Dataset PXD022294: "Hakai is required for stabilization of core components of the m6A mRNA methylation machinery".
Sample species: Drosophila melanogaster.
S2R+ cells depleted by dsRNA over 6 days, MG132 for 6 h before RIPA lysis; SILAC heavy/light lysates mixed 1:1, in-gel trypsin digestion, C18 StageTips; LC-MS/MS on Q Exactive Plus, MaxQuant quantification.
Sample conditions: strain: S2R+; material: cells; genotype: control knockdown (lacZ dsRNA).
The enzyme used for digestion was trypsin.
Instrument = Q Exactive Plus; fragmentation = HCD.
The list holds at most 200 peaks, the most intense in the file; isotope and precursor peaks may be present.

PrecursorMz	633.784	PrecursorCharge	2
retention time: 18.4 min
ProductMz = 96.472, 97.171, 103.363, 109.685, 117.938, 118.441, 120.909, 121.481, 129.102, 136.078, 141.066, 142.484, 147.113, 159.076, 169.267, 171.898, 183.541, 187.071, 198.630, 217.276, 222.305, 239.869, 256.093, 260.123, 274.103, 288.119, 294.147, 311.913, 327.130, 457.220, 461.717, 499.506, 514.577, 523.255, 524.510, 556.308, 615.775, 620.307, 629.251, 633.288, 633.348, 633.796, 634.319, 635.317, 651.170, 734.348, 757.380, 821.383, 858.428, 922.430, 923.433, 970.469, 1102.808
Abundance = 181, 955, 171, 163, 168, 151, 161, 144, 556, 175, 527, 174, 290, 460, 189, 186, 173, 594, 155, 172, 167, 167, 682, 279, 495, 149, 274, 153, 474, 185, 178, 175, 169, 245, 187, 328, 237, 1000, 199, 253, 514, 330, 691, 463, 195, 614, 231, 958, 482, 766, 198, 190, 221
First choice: GESATSNPTQM[Oxidation]K
Assignment confidence: high, 99%
Competing matches: n/a
Cleavages seen: 9 of 11; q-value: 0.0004; Residues whose order the peaks leave open: G1-E2, T9-Q10
Annotation:
* 147.113 = y1 +K
* 294.147 = y2 +M[Oxidation]
* 523.255 = y4 +TQ
* 620.307 = y5 +P
* 734.348 = y6 +N
* 821.383 = y7 +S
* 922.430 = y8 +T
* 461.717 = y8^2
* 187.071 = b2 +GE
* 274.103 = b3 +S
* 129.102 = y1-18
* 556.308 = y5-64
* 757.380 = y7-64
* 858.428 = y8-64
* 256.093 = b3-18
* 327.130 = b4-18
* 629.251 = b7-18
* 159.076 = a2
* 260.123 = SAT internal
* 288.119 = ESA internal
* 923.433 = y8 isotope